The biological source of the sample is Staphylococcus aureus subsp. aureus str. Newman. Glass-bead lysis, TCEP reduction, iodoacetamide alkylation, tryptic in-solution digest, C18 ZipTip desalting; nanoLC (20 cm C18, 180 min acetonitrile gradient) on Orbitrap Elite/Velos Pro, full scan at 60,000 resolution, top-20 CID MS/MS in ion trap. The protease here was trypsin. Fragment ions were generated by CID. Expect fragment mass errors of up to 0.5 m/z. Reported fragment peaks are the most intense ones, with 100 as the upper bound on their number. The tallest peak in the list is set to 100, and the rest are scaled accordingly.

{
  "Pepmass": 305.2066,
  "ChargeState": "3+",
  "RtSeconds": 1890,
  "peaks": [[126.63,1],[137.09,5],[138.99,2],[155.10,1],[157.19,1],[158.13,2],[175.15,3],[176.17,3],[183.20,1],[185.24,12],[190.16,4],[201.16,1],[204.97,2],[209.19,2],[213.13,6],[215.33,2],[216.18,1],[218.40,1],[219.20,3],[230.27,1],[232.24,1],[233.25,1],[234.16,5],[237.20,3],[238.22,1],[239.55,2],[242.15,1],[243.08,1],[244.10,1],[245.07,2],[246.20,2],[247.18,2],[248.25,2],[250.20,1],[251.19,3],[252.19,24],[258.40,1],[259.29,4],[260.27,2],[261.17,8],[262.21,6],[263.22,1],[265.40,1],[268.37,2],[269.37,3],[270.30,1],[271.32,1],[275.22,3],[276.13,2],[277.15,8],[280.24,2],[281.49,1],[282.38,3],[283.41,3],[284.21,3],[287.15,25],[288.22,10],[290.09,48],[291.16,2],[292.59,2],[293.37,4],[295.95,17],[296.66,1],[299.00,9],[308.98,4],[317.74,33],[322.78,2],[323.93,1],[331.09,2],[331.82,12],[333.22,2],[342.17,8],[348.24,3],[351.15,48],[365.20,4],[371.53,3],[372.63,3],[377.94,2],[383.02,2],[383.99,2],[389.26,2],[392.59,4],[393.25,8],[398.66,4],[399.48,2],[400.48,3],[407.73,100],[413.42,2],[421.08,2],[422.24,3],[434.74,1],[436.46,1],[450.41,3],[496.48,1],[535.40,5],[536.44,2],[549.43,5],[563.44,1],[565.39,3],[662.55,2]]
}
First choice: VIK(+8.01)EALPK(+8.01)
Certainty: 99%
Theoretical neutral mass: 912.5979 Da; Mass error: +0.1 ppm; Explained intensity: 39%; Bonds covered: 5 of 7; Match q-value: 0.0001; Protein: Large ribosomal subunit protein bL12 (rplL, A6QEJ2); Protein positions: 95-102; Protein's organism: Staphylococcus aureus; Residues whose order the peaks leave open: E4-A5, P7-K8
What each peak is:
185.24 a2
213.13 b2
252.19 y2
331.82 b6^2
342.17 y6-18^2
351.15 y6^2
365.20 y3
407.73 y7^2
549.43 b5
565.39 y5